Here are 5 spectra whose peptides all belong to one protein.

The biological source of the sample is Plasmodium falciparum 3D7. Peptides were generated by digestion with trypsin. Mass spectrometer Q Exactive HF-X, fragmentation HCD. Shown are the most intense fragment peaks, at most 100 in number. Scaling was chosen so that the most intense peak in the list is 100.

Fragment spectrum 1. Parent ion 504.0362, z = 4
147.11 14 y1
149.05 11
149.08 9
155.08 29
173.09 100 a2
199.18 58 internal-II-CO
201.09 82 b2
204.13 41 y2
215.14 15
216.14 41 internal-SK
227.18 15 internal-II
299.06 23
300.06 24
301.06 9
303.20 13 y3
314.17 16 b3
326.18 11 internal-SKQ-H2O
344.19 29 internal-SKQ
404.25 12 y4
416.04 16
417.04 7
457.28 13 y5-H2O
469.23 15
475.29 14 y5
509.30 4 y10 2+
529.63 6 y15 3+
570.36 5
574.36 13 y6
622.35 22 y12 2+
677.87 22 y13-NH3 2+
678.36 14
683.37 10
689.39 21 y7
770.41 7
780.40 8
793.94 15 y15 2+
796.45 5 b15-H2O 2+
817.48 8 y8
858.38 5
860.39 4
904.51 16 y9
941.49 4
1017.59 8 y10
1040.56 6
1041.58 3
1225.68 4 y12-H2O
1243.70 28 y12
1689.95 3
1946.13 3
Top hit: AEIISKQPELSKDVATVGK (confidence 0.99)

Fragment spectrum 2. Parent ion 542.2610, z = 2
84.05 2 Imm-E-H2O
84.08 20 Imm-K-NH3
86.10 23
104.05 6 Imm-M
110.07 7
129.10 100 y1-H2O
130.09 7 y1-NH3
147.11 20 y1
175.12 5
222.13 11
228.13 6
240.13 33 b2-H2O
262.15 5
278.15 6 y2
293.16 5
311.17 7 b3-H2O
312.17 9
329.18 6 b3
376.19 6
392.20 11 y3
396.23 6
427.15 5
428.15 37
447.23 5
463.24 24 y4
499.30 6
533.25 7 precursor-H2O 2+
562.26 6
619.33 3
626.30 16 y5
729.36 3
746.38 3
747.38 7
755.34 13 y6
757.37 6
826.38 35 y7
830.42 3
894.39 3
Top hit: EKAEYANMK (confidence 0.99)

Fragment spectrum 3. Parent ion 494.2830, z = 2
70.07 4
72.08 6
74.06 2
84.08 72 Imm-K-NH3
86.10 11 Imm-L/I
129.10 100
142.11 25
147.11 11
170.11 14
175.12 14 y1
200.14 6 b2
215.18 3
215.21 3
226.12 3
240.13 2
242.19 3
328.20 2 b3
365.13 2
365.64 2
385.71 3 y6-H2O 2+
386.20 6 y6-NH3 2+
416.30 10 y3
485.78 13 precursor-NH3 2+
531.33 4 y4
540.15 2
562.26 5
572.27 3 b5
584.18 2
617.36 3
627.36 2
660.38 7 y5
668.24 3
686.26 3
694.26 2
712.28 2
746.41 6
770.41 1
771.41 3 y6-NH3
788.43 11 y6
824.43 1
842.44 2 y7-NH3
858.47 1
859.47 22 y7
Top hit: KAQEDKLR (confidence 0.99)

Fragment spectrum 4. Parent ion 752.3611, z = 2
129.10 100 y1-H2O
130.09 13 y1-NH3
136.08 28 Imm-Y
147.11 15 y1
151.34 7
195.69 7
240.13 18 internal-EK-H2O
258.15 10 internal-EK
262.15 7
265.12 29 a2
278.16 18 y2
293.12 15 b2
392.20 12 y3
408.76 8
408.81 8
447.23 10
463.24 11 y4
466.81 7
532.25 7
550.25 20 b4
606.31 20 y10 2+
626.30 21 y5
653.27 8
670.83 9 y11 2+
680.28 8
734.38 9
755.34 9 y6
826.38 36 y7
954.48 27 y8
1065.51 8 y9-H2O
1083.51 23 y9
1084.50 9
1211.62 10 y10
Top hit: YEKEKAEYANMK (confidence 0.99)

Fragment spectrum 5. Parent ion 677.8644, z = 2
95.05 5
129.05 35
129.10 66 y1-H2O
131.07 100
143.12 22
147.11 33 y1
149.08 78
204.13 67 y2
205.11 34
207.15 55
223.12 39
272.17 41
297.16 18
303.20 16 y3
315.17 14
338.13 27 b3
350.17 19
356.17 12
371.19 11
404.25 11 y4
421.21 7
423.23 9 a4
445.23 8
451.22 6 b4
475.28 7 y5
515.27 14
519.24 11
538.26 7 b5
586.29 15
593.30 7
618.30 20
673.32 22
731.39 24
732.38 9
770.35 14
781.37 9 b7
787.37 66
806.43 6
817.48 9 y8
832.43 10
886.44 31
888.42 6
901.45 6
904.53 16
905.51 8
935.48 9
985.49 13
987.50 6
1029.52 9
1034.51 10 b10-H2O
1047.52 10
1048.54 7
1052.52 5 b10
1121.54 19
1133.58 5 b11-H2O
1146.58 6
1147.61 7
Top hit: [-17.0265]-QPELSKDVATVGK (confidence 0.99)

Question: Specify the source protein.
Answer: High mobility group protein B1 (PF3D7_1202900, Q8I616).

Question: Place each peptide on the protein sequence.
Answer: AEIISKQPELSKDVATVGK (37-55), QPELSKDVATVGK (43-55), KAQEDKLR (75-82), YEKEKAEYANMK (83-94), EKAEYANMK (86-94).

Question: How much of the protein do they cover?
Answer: Covered: 39 of 97 residues = 40%.